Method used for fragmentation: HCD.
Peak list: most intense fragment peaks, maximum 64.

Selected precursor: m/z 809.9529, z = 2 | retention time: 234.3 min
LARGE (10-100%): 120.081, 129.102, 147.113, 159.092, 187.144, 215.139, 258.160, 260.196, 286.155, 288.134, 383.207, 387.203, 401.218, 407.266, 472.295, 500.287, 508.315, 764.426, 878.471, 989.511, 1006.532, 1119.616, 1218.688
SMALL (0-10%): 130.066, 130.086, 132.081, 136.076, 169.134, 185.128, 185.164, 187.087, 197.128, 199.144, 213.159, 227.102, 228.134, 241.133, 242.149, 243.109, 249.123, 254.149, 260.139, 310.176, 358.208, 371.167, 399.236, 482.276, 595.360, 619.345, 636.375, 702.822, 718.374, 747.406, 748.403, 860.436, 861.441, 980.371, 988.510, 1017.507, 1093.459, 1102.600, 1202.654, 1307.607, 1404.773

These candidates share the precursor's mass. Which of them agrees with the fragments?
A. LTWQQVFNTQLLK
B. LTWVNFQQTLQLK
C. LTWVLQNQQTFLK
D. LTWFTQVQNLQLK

Best fit: C

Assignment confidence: 99%
Peak identities: immonium W (159.092) | y(9) (1119.616) | b(3)-H2O (383.207) | y(7) (878.471) | y(8) (1006.532) | internal WV-CO (258.160) | y(10) (1218.688) | b(3) (401.218) | internal WV (286.155) | b(4) (500.287) | y(8)-NH3 (989.511) | y(1) (147.113) | y(4) (508.315) | internal TW (288.134) | a(4) (472.295) | internal TWV (387.203) | y(2) (260.196) | b(2) (215.139) | y(1)-H2O (129.102) | y(3) (407.266) | y(6) (764.426) | a(2) (187.144) | immonium F (120.081) | y(9)-NH3 (1102.600) | y(5) (636.375) | y(8)-H2O (988.510) | y(11) (1404.773) | y(1)-NH3 (130.086) | internal TW-CO (260.139) | internal TF (249.123) | b(4)-H2O (482.276) | internal LQ (242.149) | internal QN (243.109) | y(7)-NH3 (861.441) | b(2)-H2O (197.128) | internal WVL (399.236) | internal QNQ (371.167) | internal VL (213.159) | y(6)-NH3 (747.406) | internal VL-CO (185.164) | y(5)-NH3 (619.345) | b(5)-H2O (595.360)